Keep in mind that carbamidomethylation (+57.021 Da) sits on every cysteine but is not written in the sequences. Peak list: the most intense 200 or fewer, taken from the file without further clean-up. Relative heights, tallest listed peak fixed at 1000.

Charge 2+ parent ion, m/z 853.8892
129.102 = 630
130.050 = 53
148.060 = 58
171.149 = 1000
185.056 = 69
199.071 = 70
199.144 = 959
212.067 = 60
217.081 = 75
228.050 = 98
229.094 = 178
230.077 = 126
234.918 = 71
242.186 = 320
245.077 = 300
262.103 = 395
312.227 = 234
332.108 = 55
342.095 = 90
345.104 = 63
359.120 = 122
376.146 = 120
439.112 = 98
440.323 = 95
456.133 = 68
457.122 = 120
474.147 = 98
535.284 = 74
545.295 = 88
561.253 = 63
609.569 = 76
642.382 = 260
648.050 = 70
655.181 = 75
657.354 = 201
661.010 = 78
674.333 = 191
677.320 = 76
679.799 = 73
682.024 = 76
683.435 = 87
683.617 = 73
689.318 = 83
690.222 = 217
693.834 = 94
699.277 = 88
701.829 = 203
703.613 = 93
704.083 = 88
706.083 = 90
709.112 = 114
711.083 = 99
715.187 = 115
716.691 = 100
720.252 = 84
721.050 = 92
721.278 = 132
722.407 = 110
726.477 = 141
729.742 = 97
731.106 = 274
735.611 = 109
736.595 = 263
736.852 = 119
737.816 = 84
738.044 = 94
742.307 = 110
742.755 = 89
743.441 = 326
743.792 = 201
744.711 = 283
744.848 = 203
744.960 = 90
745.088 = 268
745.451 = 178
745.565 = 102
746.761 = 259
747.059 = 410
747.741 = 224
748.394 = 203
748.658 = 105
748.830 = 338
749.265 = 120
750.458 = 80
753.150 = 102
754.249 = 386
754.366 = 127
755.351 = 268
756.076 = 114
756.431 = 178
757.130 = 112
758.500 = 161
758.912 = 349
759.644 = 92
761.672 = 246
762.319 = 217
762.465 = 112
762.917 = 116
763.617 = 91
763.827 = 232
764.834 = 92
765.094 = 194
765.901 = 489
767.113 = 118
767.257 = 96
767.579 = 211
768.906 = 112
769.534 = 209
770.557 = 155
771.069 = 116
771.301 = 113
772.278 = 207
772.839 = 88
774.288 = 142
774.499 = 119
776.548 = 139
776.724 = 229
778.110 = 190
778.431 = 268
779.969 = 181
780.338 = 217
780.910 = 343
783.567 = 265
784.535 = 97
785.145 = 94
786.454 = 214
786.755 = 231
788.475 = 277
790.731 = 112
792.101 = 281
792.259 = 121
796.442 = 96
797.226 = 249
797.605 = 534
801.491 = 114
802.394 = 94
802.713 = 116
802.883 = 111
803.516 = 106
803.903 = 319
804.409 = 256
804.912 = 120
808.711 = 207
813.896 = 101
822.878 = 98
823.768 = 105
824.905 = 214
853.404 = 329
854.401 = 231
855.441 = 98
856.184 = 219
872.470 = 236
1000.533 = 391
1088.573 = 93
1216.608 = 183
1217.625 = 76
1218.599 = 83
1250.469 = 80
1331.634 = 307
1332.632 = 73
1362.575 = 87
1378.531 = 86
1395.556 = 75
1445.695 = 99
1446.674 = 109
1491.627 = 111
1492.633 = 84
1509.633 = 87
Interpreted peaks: 148.060 [y1 +E], 262.103 [y2 +N], 376.146 [y3 +N], 1395.556 [y12], 199.144 [b2 +VV], 312.227 [b3 +L], 440.323 [b4 +K], 642.382 [b6 +SD], 872.470 [b8 +TE], 1000.533 [b9 +Q], 1216.608 [b11 +SE], 1331.634 [b12 +D], 130.050 [y1-H2O], 245.077 [y2-NH3], 359.120 [y3-NH3], 474.147 [y4-NH3], 690.222 [y6-NH3], 1378.531 [y12-NH3], 535.284 [b10-H2O^2], 171.149 [a2], 332.108 [internal SED], 1332.632 [b12 13C]
What it could be:
1. VVLKSDTEQSEDNNE, probability 99%
Mods: none
Chemical formula: C68H111N19O32
Theoretical neutral mass: 1705.7643 Da
Precursor mass error: -0.2 ppm
Backbone bonds with an ion: 10 of 14
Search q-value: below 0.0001
Species: Homo sapiens
Neutral mass: 1705.764 Da
Order not shown by the fragments: S5-D6, T7-E8, S10-E11

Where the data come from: The study covers Homo sapiens and Mus musculus. Enzymatic digestion was performed using trypsin. Mass spectrometer Q Exactive, fragmentation HCD.